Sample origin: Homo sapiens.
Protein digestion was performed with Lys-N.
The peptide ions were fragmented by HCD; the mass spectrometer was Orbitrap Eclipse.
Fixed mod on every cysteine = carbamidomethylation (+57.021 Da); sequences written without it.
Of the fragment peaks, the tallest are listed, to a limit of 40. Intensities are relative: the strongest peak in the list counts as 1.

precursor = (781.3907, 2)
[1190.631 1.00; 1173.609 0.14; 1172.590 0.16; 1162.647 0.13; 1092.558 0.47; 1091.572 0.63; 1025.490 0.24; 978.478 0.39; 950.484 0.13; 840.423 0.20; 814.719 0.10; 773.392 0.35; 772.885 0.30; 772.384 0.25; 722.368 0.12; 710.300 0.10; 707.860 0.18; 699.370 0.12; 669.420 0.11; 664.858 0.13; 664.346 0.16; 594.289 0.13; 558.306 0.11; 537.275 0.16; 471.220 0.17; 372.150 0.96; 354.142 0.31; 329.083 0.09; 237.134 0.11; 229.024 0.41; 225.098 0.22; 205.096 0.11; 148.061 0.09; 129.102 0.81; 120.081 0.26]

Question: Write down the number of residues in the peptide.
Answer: Length: 16 residues.

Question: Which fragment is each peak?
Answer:
m/z 148.061: y(1) +E
m/z 372.150: y(3) +HS
m/z 471.220: y(4) +V
m/z 840.423: y(9)
m/z 1025.490: y(11) +GQ
m/z 1172.590: y(12) +F
m/z 537.275: b(5)
m/z 722.368: b(7) +GQ
m/z 978.478: b(11)
m/z 1091.572: b(12) +L
m/z 1190.631: b(13) +V
m/z 664.346: b(14)++ +H
m/z 707.860: b(15)++ +S
m/z 354.142: y(3)-H2O
m/z 950.484: y(10)-H2O
m/z 1173.609: b(13)-NH3
m/z 772.384: parent-H2O++
m/z 772.885: parent-NH3++
m/z 205.096: internal-GF
m/z 225.098: internal-HS
m/z 237.134: internal-VH
m/z 120.081: imm. F
m/z 773.392: parent-NH3++ 13C

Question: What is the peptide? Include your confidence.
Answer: KGFGFGQGAGALVHSE
Probability correct: 99%

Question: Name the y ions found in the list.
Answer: y1, y3, y4, y9, y11 and y12.

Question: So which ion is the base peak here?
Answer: The ion at m/z 1190.631 is b(13), corresponding to the first 13 residues (KGFGFGQGAGALV), charge 1+.

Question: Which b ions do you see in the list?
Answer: b5, b7, b11, b12, b13, b14 and b15.

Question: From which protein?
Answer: Cysteine and glycine-rich protein 1 (CSRP1, P21291), residues 178 to 193.